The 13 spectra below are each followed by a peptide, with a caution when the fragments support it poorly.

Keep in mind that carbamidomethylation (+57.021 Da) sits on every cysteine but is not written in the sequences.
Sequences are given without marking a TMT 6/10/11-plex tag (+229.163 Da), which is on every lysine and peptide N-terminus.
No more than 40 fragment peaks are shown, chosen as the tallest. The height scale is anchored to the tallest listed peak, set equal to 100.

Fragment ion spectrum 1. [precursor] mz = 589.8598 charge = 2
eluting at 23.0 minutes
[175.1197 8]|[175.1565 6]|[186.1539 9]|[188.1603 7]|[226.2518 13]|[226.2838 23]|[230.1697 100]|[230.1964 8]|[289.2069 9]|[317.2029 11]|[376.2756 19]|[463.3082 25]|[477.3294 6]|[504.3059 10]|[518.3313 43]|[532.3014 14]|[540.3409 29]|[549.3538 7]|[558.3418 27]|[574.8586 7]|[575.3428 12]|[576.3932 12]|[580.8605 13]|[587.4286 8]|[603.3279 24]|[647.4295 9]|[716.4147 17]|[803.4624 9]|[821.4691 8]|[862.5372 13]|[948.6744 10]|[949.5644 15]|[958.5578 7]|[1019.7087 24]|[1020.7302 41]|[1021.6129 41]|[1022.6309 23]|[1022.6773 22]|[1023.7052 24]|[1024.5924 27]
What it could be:
- SGGTAISK, probability 0.85
Calculated mass: 1177.7072 Da | Share of listed intensity explained: 32% | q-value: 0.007
Fragment annotation: 376.2756 [y1]; 463.3082 [y2]; 576.3932 [y3]; 647.4295 [y4]; 317.2029 [b1]; 603.3279 [b5]; 716.4147 [b6]; 289.2069 [a1]; 580.8605 [p-H2O 2+]; 230.1697 [cleaved tag]

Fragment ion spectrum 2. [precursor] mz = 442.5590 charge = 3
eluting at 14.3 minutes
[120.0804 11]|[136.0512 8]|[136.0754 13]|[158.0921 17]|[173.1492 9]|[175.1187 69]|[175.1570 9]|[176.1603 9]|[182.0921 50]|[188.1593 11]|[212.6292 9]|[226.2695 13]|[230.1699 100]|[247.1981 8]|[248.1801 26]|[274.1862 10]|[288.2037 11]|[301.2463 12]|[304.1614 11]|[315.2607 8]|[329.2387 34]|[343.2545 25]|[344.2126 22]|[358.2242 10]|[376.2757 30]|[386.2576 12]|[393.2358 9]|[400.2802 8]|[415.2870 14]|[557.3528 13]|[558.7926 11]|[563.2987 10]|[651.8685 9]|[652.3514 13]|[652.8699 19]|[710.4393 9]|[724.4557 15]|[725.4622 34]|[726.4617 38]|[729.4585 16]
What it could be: no reliable match

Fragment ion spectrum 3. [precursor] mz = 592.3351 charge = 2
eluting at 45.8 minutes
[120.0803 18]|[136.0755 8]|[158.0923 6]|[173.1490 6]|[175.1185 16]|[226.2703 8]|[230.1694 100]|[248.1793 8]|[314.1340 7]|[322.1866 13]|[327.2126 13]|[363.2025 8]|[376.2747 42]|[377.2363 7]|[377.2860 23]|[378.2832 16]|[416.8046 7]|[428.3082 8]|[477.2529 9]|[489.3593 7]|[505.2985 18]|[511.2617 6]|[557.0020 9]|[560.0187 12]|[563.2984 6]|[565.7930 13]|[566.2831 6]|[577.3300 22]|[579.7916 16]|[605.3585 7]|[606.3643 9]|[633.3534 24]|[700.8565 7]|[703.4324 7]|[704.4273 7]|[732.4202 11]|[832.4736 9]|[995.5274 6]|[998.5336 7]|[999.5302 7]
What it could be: no confident match

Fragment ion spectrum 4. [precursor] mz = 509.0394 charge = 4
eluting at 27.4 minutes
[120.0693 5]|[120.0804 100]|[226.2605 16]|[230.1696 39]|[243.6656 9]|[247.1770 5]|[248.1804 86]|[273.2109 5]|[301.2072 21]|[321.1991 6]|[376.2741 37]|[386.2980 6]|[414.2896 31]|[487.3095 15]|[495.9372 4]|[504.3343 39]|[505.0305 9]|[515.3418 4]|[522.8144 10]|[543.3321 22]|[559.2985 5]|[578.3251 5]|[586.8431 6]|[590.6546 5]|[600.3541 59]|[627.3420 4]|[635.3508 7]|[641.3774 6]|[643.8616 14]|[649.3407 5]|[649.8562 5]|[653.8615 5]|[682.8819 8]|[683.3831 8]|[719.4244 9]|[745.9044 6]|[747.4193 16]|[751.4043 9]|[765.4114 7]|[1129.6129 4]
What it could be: no confident match

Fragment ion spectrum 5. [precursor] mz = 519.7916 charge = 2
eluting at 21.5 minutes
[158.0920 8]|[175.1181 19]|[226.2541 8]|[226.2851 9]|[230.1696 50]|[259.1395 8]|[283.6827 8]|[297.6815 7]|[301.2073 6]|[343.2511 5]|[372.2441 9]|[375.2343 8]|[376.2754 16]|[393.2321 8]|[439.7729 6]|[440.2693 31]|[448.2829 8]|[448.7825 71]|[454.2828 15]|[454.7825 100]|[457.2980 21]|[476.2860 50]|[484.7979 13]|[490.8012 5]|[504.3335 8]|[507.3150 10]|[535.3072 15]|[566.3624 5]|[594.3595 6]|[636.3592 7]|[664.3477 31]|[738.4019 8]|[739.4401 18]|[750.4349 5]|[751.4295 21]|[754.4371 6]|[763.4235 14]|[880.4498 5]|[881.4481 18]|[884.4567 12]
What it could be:
- AAYEVTR, probability 0.80
Fragment annotation: 175.1181 [y1]; 375.2343 [y3]; 301.2073 [b1]; 372.2441 [b2]; 535.3072 [b3]; 664.3477 [b4]; 763.4235 [b5]; 158.0920 [y1-NH3]; 259.1395 [y2-NH3]; 507.3150 [a3]; 636.3592 [a4]; 230.1696 [cleaved tag]

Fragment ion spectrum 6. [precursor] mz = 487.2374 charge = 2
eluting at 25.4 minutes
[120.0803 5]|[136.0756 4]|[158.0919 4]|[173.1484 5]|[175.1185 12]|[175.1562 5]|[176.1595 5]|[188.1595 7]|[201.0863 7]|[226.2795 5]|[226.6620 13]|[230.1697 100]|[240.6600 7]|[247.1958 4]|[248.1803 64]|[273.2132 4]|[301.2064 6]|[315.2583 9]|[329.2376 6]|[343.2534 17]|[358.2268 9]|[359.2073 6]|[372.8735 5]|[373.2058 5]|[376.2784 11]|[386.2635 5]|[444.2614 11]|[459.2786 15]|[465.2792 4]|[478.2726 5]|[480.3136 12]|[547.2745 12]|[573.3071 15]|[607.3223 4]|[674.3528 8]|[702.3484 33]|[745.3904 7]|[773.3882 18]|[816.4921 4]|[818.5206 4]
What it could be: not identified

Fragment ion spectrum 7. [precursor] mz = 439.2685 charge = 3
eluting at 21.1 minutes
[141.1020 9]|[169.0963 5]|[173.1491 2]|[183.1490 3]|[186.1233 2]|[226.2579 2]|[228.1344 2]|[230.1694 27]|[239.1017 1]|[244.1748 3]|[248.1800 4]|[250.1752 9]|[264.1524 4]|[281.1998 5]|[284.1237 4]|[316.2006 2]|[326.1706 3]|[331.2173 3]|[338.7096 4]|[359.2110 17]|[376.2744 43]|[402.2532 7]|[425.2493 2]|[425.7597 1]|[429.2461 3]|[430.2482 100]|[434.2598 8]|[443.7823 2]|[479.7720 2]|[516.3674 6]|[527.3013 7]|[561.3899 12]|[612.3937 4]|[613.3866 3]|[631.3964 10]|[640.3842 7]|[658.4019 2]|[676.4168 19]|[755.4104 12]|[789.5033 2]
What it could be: not identified

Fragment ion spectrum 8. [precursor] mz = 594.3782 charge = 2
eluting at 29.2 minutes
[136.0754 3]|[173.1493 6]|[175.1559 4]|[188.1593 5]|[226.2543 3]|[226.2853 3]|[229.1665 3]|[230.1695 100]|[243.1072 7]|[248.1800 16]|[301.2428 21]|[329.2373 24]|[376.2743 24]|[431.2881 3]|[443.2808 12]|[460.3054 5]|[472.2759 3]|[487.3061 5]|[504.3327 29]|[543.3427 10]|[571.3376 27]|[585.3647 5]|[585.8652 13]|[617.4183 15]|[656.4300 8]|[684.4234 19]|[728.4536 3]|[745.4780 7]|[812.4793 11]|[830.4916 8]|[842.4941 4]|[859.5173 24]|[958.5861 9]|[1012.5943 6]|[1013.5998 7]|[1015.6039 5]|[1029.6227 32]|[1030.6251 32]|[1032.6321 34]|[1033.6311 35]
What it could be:
- VNAVAQK, probability 0.35
Fragment annotation: 376.2743 [y1]; 504.3327 [y2]; 745.4780 [y5]; 859.5173 [y6]; 329.2373 [b1]; 443.2808 [b2]; 684.4234 [b5]; 812.4793 [b6]; 487.3061 [y2-NH3]; 656.4300 [y4-H2O]; 728.4536 [y5-NH3]; 842.4941 [y6-NH3]; 301.2428 [a1]; 585.8652 [p-NH3 2+]; 230.1695 [cleaved tag]

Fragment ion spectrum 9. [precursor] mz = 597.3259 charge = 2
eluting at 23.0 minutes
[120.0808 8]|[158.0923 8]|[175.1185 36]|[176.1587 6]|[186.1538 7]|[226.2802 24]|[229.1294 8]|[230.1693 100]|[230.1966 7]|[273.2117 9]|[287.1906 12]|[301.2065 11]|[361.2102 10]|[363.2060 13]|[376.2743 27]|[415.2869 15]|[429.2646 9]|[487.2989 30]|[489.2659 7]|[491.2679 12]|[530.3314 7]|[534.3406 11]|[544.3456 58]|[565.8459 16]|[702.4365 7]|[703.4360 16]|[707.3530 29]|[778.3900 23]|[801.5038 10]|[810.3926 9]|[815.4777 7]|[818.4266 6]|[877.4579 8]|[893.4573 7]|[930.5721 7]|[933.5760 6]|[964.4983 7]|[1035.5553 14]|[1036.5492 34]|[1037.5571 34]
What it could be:
- AQYDAVAAR, probability 0.90
Calculated mass: 1192.6403 Da | Share of listed intensity explained: 40% | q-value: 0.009
Fragment annotation: 175.1185 [y1]; 487.2989 [y5]; 301.2065 [b1]; 429.2646 [b2]; 707.3530 [b4]; 778.3900 [b5]; 877.4579 [b6]; 158.0923 [y1-NH3]; 229.1294 [y2-NH3]; 273.2117 [a1]; 230.1693 [cleaved tag]

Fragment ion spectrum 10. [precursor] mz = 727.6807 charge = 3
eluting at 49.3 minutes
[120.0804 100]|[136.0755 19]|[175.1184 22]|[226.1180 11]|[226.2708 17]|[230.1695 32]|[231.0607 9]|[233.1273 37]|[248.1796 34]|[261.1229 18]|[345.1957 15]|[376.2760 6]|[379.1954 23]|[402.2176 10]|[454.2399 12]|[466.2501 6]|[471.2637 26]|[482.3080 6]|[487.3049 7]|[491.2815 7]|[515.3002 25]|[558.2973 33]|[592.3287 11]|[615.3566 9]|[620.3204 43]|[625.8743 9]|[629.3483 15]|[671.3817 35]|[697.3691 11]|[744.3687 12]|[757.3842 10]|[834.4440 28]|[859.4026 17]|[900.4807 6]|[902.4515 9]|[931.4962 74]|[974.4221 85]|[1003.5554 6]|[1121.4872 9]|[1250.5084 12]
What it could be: no confident match

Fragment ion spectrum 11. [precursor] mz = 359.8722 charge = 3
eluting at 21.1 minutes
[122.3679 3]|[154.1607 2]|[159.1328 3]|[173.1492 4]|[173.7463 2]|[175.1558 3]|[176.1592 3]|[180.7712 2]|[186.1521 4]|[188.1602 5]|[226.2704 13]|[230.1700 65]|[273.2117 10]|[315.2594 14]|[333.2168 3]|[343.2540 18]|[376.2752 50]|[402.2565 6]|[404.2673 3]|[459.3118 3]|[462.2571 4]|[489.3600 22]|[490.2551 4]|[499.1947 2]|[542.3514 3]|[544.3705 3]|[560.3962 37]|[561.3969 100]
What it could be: no peptide assigned

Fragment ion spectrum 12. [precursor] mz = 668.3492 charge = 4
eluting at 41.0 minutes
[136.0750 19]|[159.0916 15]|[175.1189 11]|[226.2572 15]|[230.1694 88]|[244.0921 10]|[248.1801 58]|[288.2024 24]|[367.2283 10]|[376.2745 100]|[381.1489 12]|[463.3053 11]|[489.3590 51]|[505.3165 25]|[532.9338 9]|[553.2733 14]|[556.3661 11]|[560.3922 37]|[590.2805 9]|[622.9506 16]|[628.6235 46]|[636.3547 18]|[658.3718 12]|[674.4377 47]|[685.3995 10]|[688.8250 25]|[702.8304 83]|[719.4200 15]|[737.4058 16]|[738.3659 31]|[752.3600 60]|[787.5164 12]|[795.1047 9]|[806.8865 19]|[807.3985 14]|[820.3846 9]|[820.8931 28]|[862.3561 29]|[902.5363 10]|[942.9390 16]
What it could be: unidentified

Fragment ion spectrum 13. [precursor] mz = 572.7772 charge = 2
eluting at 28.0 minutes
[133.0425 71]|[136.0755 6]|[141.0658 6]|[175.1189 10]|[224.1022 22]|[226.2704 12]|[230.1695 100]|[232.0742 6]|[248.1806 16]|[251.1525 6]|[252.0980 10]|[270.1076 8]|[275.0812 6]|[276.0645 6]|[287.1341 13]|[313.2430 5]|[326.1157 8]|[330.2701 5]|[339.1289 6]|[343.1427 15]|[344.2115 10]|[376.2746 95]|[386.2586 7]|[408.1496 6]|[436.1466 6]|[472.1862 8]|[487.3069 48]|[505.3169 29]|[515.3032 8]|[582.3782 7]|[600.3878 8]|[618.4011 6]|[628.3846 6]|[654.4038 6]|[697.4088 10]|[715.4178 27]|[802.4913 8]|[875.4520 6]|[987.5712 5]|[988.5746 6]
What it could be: not identified

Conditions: Organism: Homo sapiens. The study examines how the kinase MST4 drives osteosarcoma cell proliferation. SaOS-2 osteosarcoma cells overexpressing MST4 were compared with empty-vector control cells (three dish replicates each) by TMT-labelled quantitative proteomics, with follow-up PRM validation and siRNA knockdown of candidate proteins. Conditions of this sample: strain: SaOS-2; material: osteosarcoma cells; tmt mix: MST4 overexpression and empty vector control, three replicates each. Cleavage enzyme: trypsin. For these measurements the instrument was Orbitrap Fusion and fragmentation was done by HCD.